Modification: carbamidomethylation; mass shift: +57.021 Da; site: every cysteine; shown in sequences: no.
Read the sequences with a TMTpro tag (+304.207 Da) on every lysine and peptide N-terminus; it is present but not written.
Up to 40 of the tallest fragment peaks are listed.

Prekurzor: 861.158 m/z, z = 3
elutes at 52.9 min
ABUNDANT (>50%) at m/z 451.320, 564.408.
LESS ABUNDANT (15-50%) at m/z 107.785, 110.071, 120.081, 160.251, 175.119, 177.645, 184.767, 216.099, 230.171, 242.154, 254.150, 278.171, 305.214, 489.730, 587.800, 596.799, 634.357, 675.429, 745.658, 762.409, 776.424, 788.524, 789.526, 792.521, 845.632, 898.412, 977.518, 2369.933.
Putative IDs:
1) SGGQQSQNTATAGAILDILK (90%)
Modifications: only the fixed ones; Molecular formula: C98[13C]14H191N27[15N]4O37; Calculated mass: 2580.4368 Da; Bonds covered: 6 of 19; Precursor neutral mass: 2580.452 Da; Order not fixed by the main ion series: S1-Q4, S6-Q7, N8-L16, D17-I18
Peaks accounted for:
y1 451.32
y2 564.41
b5 762.41
y4 792.52
b4 634.36
b7 977.52
tag ion 305.21
internal-GAI 242.15

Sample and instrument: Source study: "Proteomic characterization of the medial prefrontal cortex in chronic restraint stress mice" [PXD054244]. The sample was taken from Mus musculus. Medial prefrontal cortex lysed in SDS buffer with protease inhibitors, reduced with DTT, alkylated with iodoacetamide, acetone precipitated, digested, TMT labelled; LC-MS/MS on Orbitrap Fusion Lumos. The sample: material: medial prefrontal cortex. Digestion: trypsin. Spectrometer: Orbitrap Fusion Lumos.